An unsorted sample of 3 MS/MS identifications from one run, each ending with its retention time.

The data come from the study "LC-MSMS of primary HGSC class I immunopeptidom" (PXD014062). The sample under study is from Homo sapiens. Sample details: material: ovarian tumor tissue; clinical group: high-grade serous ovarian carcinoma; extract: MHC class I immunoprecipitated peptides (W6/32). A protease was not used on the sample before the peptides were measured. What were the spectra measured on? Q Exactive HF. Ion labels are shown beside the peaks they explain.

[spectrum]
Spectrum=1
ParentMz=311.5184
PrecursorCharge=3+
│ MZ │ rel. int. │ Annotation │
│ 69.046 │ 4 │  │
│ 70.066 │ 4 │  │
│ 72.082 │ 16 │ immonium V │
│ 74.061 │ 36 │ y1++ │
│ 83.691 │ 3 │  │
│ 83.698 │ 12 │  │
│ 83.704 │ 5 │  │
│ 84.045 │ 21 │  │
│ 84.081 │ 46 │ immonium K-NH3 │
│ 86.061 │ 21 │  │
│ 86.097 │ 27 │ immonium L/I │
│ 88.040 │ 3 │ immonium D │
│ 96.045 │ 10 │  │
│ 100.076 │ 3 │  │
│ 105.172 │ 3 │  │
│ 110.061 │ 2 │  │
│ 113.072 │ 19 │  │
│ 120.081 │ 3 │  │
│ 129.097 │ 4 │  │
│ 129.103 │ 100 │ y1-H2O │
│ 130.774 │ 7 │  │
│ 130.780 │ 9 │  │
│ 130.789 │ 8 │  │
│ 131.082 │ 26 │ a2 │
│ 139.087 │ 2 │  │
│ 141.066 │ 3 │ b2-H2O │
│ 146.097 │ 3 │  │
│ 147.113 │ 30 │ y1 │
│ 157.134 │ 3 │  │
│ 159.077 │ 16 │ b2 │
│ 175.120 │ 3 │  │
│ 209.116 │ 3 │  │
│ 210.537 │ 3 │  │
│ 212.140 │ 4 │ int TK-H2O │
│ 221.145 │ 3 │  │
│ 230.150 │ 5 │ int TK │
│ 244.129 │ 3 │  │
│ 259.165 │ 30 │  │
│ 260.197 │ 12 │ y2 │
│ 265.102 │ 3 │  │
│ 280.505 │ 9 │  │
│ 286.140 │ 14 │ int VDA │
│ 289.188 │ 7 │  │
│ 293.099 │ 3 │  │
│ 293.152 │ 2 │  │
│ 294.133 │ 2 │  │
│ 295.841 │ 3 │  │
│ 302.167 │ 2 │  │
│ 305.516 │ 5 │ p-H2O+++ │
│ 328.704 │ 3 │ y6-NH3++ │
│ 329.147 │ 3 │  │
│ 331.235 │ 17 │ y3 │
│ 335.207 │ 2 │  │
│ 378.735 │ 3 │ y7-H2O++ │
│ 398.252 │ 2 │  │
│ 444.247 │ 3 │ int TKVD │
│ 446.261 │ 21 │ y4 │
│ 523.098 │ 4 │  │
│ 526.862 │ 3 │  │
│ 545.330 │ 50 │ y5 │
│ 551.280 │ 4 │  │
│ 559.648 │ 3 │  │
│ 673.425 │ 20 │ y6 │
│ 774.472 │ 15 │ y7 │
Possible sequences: {"GTTKVDALK": "confident, 99%"}
Elution time: 20.3 minutes

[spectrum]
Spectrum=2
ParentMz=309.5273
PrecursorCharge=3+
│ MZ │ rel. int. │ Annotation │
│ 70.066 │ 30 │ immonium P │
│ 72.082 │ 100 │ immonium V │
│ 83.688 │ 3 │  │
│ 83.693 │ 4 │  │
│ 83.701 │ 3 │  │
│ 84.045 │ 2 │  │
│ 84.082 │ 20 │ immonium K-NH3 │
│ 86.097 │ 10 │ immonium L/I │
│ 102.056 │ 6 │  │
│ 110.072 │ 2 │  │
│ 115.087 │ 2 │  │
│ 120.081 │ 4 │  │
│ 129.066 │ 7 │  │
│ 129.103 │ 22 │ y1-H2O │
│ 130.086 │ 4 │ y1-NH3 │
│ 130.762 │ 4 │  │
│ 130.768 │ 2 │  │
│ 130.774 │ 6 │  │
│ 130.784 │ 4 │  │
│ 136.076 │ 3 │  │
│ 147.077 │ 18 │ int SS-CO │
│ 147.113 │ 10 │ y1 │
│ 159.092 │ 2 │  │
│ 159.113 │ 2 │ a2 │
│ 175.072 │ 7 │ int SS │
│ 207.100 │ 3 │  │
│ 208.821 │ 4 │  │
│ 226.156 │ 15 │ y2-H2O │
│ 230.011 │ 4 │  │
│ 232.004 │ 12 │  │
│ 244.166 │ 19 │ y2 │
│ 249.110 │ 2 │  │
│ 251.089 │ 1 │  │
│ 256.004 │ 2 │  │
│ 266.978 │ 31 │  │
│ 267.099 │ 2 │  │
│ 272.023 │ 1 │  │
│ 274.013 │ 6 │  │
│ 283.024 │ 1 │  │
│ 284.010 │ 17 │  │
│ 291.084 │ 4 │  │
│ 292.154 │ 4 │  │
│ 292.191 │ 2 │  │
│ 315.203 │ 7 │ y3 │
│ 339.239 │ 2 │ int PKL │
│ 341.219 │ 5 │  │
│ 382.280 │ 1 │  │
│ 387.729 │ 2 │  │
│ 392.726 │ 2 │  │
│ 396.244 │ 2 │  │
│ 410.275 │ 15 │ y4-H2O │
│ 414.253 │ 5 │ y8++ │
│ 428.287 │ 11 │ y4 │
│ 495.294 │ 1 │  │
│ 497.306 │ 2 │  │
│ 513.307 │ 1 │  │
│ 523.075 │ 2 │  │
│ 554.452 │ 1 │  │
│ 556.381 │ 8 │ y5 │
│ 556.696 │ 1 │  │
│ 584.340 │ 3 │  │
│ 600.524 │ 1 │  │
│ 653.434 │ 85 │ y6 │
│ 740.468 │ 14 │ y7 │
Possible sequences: {"VSSPKLAPK": "confident, 99%"}
Elution time: 23.3 minutes

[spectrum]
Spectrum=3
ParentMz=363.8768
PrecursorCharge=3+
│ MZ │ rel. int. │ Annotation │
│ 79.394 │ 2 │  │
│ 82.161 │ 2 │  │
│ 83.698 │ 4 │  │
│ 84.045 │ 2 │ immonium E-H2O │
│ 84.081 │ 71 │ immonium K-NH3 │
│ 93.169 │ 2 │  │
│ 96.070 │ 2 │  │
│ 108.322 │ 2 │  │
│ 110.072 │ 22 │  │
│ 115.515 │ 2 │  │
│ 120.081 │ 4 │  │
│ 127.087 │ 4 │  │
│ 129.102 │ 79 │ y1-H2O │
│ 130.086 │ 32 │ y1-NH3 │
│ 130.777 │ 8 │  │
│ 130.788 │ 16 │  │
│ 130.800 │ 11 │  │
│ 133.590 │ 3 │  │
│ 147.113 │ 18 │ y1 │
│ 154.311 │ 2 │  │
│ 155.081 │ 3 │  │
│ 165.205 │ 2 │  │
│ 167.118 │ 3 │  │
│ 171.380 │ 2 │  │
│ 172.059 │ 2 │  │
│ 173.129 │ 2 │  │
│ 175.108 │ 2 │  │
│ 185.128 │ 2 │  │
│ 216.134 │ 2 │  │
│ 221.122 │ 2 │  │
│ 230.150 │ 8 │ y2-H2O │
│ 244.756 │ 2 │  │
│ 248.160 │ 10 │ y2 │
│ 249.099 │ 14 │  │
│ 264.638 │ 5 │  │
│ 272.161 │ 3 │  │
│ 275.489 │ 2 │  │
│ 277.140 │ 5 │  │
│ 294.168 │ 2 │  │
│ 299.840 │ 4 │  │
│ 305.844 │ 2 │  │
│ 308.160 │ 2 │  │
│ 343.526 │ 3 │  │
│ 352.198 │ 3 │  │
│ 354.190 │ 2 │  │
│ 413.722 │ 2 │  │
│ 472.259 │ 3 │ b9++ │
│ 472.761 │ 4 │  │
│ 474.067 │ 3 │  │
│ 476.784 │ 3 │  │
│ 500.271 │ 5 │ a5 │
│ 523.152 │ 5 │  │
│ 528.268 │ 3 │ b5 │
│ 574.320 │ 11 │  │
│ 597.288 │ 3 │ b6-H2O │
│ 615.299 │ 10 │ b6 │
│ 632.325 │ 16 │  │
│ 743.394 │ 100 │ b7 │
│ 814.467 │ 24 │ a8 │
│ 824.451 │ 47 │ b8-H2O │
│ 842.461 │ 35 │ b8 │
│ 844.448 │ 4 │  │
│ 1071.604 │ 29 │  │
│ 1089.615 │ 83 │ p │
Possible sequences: {"DLGELSKVTK": "probable, 95%"}
Elution time: 11.4 minutes